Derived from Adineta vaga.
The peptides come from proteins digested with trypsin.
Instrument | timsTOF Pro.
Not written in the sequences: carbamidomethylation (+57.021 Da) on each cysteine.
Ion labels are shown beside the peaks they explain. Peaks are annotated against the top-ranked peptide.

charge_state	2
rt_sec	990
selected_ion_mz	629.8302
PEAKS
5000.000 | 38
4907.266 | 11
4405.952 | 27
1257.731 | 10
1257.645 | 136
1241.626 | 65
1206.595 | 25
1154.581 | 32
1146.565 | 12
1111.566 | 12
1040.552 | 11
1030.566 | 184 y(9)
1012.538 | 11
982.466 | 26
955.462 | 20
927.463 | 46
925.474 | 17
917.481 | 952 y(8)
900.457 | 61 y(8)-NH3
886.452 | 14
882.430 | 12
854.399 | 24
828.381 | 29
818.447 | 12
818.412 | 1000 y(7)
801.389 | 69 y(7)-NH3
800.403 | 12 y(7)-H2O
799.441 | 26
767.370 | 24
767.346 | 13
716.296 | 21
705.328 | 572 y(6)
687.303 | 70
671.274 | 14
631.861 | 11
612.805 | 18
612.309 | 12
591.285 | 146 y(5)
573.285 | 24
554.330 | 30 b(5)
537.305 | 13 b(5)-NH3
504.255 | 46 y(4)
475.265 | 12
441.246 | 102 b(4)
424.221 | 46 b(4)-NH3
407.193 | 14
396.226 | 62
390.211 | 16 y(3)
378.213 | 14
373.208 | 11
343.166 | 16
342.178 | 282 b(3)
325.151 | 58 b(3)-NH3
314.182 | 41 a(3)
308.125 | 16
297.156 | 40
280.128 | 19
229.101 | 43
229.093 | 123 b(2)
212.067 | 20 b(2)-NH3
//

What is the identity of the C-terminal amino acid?
Residue: arginine (R).

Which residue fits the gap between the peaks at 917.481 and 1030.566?
The gap equals 113.085 and corresponds to leucine or isoleucine (L/I), which has a residue mass of 113.084.

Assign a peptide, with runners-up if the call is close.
{"NNIVINSNTNR": "very strong"}